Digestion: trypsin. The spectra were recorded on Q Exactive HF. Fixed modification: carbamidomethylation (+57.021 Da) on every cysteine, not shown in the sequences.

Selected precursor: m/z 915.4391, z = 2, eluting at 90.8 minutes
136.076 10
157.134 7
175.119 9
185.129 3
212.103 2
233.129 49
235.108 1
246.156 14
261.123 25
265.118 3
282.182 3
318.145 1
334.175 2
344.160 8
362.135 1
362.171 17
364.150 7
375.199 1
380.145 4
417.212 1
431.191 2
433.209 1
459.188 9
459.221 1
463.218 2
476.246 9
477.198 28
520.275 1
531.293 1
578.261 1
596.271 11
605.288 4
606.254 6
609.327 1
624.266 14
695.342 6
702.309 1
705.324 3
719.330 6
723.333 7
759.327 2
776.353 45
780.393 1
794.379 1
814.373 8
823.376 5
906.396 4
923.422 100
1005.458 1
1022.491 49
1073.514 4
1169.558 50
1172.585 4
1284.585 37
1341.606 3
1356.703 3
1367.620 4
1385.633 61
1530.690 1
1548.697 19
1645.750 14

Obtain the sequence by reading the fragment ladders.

The uncharged mass of the precursor at m/z 915.4391 (2+) is 1828.864 Da.

Here is the y series, read from the C-terminus and starting from water plus a proton (19.018):
y1 175.119: +156.101 = R
y2 246.156: +71.037 = A
y3 375.199: +129.043 = E
y4 476.246: +101.047 = T
y5 605.288: +129.042 = E
y6 719.330: +114.042 = N
y7 776.353: +57.023 = G
y8 923.422: +147.069 = F
y9 1022.491: +99.069 = V
y10 1169.558: +147.067 = F
y11 1284.585: +115.027 = D
y12 1385.633: +101.048 = T
y13 1548.697: +163.064 = Y
y14 1645.750: +97.053 = P
Gap between the last y ion and the whole peptide (MH+): 184.12 = tentatively A + L/I, order unknown

b series read N-terminus first; origin at a proton (1.007):
b2 185.129: +184.122 = tentatively A + L/I, order unknown
b3 282.182: +97.053 = P

Sequence with mass gaps: <gap 184.122>PYTDFVFGNETEAR.

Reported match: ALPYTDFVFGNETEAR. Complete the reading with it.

- AL: calculated 184.121, observed 184.122
Calculated mass 1828.863 Da; observed 1828.864 Da.

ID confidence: 0.99
Marked peaks: 136.076 = Imm-Y; 157.134 = a2; 175.119 = y1; 185.129 = b2; 233.129 = internal PY-CO; 246.156 = y2; 261.123 = internal PY; 265.118 = internal YT; 282.182 = b3; 344.160 = internal PYT-H2O; 362.135 = internal YTD-H2O; 362.171 = internal PYT; 364.150 = internal TDF; 375.199 = y3; 380.145 = internal YTD; 459.221 = y4-NH3; 463.218 = internal TDFV; 476.246 = y4; 477.198 = internal PYTD; 605.288 = y5; 624.266 = internal PYTDF; 702.309 = y6-NH3; 719.330 = y6; 723.333 = internal PYTDFV; 759.327 = y7-NH3; 776.353 = y7; 814.373 = y14-H2O++; 823.376 = y14++; 906.396 = y8-NH3; 923.422 = y8; 1005.458 = y9-NH3; 1022.491 = y9; 1169.558 = y10; 1284.585 = y11; 1367.620 = y12-H2O; 1385.633 = y12; 1530.690 = y13-H2O; 1548.697 = y13; 1645.750 = y14
Another precursor seems to contribute: ASASSAALVSDYVGYLEK/2 at m/z 915.96, with 609.327 = y5; 1073.514 = y9; 1172.585 = y10; 1356.703 = y12